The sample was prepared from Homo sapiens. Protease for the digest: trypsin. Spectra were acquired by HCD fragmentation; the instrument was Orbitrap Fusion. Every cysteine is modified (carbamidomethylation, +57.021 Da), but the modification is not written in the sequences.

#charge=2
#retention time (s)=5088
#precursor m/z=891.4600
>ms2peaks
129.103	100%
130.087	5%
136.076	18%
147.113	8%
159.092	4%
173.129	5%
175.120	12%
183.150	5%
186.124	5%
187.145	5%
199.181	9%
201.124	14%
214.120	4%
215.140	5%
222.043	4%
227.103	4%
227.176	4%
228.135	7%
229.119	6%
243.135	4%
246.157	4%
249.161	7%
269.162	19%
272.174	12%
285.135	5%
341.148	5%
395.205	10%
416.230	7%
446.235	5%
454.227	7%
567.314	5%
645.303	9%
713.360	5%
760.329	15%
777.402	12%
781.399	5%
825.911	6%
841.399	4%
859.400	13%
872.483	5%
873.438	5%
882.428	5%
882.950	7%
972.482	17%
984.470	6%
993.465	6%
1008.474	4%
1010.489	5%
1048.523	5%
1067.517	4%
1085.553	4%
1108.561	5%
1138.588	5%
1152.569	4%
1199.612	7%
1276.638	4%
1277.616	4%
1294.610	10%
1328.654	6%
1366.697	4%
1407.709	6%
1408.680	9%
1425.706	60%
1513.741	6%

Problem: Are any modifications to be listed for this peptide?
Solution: Modifications to report: none.

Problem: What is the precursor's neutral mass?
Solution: 1780.905 Da, where the mass equals 2 times (m/z − 1.00728).

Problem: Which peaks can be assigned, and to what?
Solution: y2 +HI = 269.162, y3 +F = 416.230, y5 +ND = 645.303, y6 +D = 760.329, y7 +V = 859.400, y8 +L = 972.482, y10 +NI = 1199.612, y11 +E = 1328.654, y12 +P = 1425.706, y12++ = 713.360, y13++ +K = 777.402, b2 +DL = 229.119, b12 = 1366.697, b13 +F = 1513.741, b14++ +H = 825.911, y12-H2O = 1407.709, y12-NH3 = 1408.680, a2 = 201.124, precursor-NH3++ = 882.950, internal IL-CO = 199.181, internal PE = 227.103, internal IL = 227.176, internal NI = 228.135, internal FH = 285.135, internal PEN = 341.148, internal PENIL = 567.314

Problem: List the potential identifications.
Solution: DLKPENILVDNDFHI (0.99)

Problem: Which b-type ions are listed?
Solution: b2, b12, b13 and b14.

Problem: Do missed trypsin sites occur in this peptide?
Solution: None were missed.

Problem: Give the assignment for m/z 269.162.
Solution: Assignment for m/z 269.162: y2, i.e. the last 2 residues (HI), charge 1+.